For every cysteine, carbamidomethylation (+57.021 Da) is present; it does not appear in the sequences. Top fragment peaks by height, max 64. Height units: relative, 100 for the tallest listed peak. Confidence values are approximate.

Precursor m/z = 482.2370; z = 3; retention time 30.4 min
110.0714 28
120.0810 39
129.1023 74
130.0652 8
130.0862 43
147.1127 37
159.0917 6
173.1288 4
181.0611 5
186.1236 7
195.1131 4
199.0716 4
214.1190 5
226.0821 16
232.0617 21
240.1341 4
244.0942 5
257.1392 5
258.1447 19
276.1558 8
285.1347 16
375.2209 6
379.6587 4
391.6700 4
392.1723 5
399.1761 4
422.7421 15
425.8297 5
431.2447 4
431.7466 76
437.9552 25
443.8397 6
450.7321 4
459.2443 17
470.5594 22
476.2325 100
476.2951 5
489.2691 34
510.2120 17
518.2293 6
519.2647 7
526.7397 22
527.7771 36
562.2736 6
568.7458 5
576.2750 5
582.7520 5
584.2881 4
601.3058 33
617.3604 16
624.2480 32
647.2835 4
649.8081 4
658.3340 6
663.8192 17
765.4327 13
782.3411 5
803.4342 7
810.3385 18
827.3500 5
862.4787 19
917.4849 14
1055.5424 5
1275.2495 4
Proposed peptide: ENFHNWKNVEK - 99%
Elemental formula: C65H93N19O19
Precursor error: -0.2 ppm
Explained intensity: 68%
Neutral mass: 1443.689 Da
Order not fixed by the main ion series: none
Peaks accounted for: 110.0714 imm(H), 120.0810 imm(F), 129.1023 y1-H2O, 130.0862 y1-NH3, 147.1127 y1, 159.0917 imm(W), 186.1236 internal NV-CO, 214.1190 internal NV, 226.0821 b2-H2O, 244.0942 b2, 257.1392 internal FH-CO, 258.1447 y2-H2O, 276.1558 y2, 285.1347 internal FH, 375.2209 y3, 399.1761 internal NFH, 450.7321 y7-NH3^2, 459.2443 y7^2, 476.2325 precursor-H2O^3, 489.2691 y4, 510.2120 b4-H2O, 519.2647 y8-NH3^2, 526.7397 b8-H2O^2, 527.7771 y8^2, 576.2750 b9-H2O^2, 601.3058 y9^2, 617.3604 y5, 624.2480 b5-H2O, 649.8081 b10^2, 658.3340 y10^2, 803.4342 y6, 810.3385 b6-H2O, 917.4849 y7

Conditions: The analysed material came from Homo sapiens. Proteolysis was carried out with trypsin. Fragmentation technique: HCD.